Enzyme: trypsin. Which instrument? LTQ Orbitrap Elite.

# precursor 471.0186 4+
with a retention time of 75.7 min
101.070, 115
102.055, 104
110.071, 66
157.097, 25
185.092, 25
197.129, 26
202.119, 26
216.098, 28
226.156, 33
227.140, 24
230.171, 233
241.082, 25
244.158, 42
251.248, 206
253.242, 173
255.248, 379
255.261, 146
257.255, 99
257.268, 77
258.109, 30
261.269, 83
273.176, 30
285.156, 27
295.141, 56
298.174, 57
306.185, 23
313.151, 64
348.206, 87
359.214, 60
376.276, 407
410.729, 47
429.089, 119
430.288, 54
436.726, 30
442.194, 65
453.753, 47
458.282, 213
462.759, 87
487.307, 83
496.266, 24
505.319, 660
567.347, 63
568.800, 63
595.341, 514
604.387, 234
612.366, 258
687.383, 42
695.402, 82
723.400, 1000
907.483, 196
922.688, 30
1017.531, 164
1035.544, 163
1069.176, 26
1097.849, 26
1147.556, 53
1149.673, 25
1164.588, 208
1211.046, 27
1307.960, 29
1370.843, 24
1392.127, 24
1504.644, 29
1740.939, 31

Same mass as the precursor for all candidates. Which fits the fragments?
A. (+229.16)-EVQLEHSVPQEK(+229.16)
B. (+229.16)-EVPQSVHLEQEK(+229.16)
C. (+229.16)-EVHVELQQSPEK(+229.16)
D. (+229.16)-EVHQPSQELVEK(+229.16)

Option D. Matching the b and y ions to the spectrum gives 4 for A, 4 for B, 6 for C and 12 for D.

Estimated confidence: almost certain
Peak identities: immonium Q at 101.070, immonium E at 102.055, immonium H at 110.071, internal-PS-CO at 157.097, internal-PS at 185.092, internal-SQ at 216.098, tag ion at 230.171, y2-H2O 2+ at 244.158, internal-QE at 258.109, internal-QPS-H2O at 295.141, b3 2+ at 298.174, internal-QPS at 313.151, b1 at 359.214, y1 at 376.276, b5 2+ at 410.729, a2 at 430.288, internal-PSQE at 442.194, b2 at 458.282, y2-H2O at 487.307, y2 at 505.319, a3 at 567.347, b3 at 595.341, y3 at 604.387, a4 at 695.402, b4 at 723.400, b6 at 907.483, b7-H2O at 1017.531, b7 at 1035.544, b8-NH3 at 1147.556, b8 at 1164.588